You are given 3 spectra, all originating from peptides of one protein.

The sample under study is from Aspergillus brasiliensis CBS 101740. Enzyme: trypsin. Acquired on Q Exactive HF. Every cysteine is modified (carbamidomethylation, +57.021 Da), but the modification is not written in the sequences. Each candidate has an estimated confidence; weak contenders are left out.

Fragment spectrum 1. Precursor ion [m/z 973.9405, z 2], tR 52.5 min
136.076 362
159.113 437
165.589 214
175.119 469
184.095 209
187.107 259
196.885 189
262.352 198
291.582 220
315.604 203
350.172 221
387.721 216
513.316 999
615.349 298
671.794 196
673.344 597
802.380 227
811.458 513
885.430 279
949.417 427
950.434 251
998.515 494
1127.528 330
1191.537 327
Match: SVYSSTMELM[+15.9949]ECPQIR
Probability correct: 99%
Peak assignments:
- 175.119: y1 +R
- 513.316: y4 +PQI
- 673.344: y5 +C
- 802.380: y6 +E
- 949.417: y7 +M[+15.9949]
- 1191.537: y9 +EL
- 187.107: b2 +SV
- 350.172: b3 +Y
- 159.113: a2
- 136.076: imm(Y)

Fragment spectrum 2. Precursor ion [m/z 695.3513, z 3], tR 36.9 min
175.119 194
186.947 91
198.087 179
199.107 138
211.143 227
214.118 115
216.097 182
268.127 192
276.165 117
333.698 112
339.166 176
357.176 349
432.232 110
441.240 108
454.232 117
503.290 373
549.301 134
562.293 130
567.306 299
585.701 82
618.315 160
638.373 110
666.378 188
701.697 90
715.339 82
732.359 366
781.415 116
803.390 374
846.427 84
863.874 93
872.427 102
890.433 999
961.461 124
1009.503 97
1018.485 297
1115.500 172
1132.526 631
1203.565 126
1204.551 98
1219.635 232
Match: PTSAPLVNTANGASANDNITR
Probability correct: 99%
Peak assignments:
- 175.119: y1 +R
- 276.165: y2 +T
- 503.290: y4 +NI
- 618.315: y5 +D
- 732.359: y6 +N
- 803.390: y7 +A
- 890.433: y8 +S
- 961.461: y9 +A
- 1018.485: y10 +G
- 1132.526: y11 +N
- 1203.565: y12 +A
- 199.107: b2 +PT
- 357.176: b4 +SA
- 454.232: b5 +P
- 567.306: b6 +L
- 666.378: b7 +V
- 715.339: y6-NH3
- 872.427: y8-H2O
- 1115.500: y11-NH3
- 268.127: b3-H2O
- 339.166: b4-H2O
- 549.301: b6-H2O
- 198.087: internal-NT-H2O
- 211.143: internal-PL
- 214.118: internal-VN
- 216.097: internal-NT

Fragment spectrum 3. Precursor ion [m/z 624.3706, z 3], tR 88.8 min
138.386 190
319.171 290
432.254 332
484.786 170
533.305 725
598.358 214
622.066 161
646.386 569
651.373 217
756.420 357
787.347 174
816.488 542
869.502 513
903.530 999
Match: AGKDLISALVSGLLTIGSR
Probability correct: 99%
Peak assignments:
- 319.171: y3 +GSR
- 432.254: y4 +I
- 533.305: y5 +T
- 646.386: y6 +L
- 816.488: y8 +GL
- 903.530: y9 +S
- 598.358: b6
- 756.420: b8 +SA
- 869.502: b9 +L
- 484.786: b10 2+ +V

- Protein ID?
  ATP citrate synthase (ASPBRDRAFT_113236, A0A1L9V0Q9).

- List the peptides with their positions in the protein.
  PTSAPLVNTANGASANDNITR (2-22), SVYSSTMELMECPQIR (122-137), AGKDLISALVSGLLTIGSR (461-479).

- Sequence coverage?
  Together they cover 56 out of 656 residues (9%).